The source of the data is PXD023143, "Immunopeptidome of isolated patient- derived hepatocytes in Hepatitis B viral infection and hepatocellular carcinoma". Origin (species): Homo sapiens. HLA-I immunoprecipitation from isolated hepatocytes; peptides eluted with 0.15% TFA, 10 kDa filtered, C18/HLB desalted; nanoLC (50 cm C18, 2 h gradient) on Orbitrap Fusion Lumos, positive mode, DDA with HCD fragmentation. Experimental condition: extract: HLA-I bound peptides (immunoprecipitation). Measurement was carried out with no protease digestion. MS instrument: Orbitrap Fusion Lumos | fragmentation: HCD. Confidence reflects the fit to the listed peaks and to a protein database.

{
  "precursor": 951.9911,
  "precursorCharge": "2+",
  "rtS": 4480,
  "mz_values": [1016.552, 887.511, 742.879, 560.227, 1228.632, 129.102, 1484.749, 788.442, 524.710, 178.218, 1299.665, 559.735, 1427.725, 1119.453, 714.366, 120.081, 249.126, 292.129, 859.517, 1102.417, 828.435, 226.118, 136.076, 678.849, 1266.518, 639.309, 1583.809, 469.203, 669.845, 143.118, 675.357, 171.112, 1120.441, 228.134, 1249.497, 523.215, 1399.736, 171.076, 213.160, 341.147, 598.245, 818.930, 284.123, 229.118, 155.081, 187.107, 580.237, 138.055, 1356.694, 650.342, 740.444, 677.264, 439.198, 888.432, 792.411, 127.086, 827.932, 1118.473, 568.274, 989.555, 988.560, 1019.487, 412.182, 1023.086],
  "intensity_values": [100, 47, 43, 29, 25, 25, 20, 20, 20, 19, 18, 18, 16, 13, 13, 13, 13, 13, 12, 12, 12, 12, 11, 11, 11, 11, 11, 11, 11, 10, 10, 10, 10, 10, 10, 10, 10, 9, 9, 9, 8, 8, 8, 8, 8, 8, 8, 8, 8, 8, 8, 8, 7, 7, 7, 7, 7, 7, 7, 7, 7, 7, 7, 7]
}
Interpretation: FGSQRVLVEPDAGAGVAVM
Posterior probability: 99%
Modifications: none | Backbone bonds with an ion: 12 of 18 | Taxon: Homo sapiens | Precursor neutral mass: 1901.968 Da
Peak identities: {"b9": 1016.552, "b8": 887.511, "b15^2+": 742.879, "b11": 1228.632, "b15": 1484.749, "b7": 788.442, "b12": 1299.665, "b14": 1427.725, "b14^2+": 714.366, "F immonium": 120.081, "y2": 249.126, "b3": 292.129, "a8": 859.517, "b17^2+ isotope": 828.435, "b13^2+": 678.849, "b16": 1583.809, "PDAGAG internal": 469.203, "b13-H2O^2+": 669.845, "VA-CO internal": 143.118, "b6": 675.357, "VA internal": 171.112, "AGV internal": 228.134, "a14": 1399.736, "VL internal": 213.160, "PDAG internal": 341.147, "b17-H2O^2+": 818.930, "PDA internal": 284.123, "VE internal": 229.118, "b13": 1356.694, "b12^2+": 650.342, "b16^2+": 792.411, "b17^2+": 827.932, "a9 isotope": 989.555, "a9": 988.560, "PDAGA internal": 412.182}